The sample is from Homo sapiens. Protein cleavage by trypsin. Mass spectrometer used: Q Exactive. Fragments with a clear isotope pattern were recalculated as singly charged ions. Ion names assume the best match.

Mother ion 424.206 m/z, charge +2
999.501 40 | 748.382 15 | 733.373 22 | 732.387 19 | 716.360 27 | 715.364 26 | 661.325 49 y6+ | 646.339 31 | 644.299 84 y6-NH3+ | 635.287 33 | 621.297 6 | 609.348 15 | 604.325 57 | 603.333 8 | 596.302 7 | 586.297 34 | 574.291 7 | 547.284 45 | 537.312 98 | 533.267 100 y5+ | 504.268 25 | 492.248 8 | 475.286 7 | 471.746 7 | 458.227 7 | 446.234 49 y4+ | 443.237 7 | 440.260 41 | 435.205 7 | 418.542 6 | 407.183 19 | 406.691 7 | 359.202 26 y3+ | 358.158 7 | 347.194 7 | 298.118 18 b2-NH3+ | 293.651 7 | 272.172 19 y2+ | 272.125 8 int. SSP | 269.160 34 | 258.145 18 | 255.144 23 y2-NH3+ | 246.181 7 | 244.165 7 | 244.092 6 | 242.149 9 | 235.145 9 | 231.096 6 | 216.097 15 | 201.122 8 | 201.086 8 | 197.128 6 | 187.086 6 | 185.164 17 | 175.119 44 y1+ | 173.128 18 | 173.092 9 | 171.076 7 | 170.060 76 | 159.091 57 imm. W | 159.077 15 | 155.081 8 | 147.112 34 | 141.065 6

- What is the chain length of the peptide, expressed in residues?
  7 residues.

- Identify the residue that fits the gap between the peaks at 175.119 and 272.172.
  Gap 97.053: proline (P), residue mass 97.053.

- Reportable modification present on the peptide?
  None.

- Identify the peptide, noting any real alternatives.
  WQSSSPR 0.99

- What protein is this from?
  Integrator complex subunit 1 (INTS1, Q8N201), residues 1368 to 1374.

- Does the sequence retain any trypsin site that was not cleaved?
  Zero.

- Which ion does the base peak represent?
  That's y5+ at m/z 533.267, in other words the last 5 residues (SSSPR), charge 1+.

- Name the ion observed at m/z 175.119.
  m/z 175.119 is due to y1+, that is, the last residue (R), charge 1+.